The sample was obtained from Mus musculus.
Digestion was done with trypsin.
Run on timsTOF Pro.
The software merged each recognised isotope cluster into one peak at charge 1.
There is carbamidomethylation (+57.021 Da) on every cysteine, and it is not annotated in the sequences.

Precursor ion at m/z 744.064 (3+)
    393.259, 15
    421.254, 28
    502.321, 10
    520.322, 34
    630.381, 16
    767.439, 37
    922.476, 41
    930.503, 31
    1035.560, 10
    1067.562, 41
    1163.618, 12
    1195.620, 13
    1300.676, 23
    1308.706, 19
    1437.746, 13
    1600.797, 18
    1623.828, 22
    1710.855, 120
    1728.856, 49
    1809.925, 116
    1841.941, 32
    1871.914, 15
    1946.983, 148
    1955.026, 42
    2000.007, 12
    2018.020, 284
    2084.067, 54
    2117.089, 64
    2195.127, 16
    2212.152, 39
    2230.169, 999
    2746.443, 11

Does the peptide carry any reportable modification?
Nope.

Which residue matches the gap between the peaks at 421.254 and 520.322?
gap=99.068; residue=valine (V); residue mass=99.068

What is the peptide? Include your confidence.
LVAHVSWELQHYHQLLEK (prob. 99%)

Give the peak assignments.
393.259 = a4 | 421.254 = b4 | 502.321 = y4 | 520.322 = b5 | 630.381 = y5 | 767.439 = y6 | 922.476 = b8 | 930.503 = y7 | 1035.560 = b9 | 1067.562 = y8 | 1163.618 = b10 | 1195.620 = y9 | 1300.676 = b11 | 1308.706 = y10 | 1437.746 = y11 | 1600.797 = b13 | 1623.828 = y12 | 1710.855 = y13 | 1728.856 = b14 | 1809.925 = y14 | 1841.941 = b15 | 1946.983 = y15 | 1955.026 = b16 | 2000.007 = y16-18 | 2018.020 = y16 | 2084.067 = b17 | 2117.089 = y17 | 2230.169 = parent

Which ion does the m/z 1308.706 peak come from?
The identity of the m/z 1308.706 peak is y10: the last 10 residues (LQHYHQLLEK), charge 1+.